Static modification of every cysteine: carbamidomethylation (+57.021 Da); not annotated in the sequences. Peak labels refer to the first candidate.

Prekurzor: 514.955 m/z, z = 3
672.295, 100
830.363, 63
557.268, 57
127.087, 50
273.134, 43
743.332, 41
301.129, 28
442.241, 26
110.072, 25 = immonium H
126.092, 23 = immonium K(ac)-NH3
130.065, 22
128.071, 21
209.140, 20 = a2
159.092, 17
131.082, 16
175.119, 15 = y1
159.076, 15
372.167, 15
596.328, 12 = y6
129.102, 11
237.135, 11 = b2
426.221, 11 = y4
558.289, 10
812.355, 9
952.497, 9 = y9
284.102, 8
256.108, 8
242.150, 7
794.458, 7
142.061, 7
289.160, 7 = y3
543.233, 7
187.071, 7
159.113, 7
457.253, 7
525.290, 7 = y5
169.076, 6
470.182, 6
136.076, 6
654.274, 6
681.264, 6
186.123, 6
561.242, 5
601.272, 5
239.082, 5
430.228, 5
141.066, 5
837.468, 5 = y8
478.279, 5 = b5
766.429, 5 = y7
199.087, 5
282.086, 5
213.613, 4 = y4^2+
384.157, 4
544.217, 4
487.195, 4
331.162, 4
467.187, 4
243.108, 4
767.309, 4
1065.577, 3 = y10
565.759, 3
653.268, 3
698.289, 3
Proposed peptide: HVGALLDAK[+42.0106]AVHGGR
Conf.: high, 99%
Chemical formula: C67H111N23O19
Monoisotopic mass: 1541.8427 Da
Matched intensity: 18%
Cleavages seen: 10 of 14
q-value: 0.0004
Residues the ladder does not order: H1-V2, G3-L5

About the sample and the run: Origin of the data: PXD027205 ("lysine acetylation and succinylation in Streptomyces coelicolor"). organism=Streptomyces coelicolor. Digestion enzyme: trypsin. Spectra were recorded on Q Exactive HF-X using HCD fragmentation.